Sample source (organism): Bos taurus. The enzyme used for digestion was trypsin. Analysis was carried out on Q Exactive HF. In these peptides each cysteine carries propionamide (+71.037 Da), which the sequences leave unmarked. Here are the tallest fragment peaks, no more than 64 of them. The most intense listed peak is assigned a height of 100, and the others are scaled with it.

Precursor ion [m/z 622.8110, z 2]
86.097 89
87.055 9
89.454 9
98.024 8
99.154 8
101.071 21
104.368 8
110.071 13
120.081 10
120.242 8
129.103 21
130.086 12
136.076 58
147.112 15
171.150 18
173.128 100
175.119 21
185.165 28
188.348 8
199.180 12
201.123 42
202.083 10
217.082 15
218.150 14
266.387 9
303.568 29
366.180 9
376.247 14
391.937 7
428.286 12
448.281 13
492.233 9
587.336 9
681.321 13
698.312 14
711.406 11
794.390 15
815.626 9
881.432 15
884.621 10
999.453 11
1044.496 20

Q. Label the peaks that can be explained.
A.
- 147.112: y1 +K
- 218.150: y2 +A
- 681.321: y6
- 794.390: y7 +L
- 881.432: y8 +S
- 1044.496: y9 +Y
- 201.123: b2 +SI
- 129.103: y1-H2O
- 130.086: y1-NH3
- 173.128: a2
- 86.097: imm L/I
- 87.055: imm N
- 136.076: imm Y

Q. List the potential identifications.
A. SIYSLNEGYAK [confident, 99%]